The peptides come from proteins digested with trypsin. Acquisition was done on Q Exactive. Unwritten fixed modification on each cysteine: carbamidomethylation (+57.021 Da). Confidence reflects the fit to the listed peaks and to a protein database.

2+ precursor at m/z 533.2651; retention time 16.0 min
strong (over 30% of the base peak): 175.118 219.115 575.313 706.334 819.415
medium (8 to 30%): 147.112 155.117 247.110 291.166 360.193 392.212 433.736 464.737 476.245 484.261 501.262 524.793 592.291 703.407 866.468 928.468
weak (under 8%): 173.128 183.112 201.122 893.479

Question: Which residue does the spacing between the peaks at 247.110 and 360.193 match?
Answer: The separation is 113.083, consistent with leucine or isoleucine (L/I) at residue mass 113.084.

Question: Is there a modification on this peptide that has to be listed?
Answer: Yes, the peptide bears oxidation on M1.

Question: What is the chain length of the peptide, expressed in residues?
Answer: Number of residues: 10.

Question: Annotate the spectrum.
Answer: 219.115 (a2), 819.415 (y8), 706.334 (y7), 501.262 (precursor-CH4SO^2), 247.110 (b2), 360.193 (b3), 147.112 (y1), 592.291 (y6), 392.212 (y4), 291.166 (y3), 183.112 (b2-CH4SO)

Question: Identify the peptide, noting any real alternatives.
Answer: M(+15.99)VLNAETSGK
Chance of being right: 0.99

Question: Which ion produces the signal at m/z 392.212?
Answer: m/z 392.212 is labelled y4, which refers to the last 4 residues (TSGK), charge 1+.

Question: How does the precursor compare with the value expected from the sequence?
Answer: That is an error of -1.5 ppm, since the calculated m/z is 533.2659.

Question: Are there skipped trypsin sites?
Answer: Count: 0.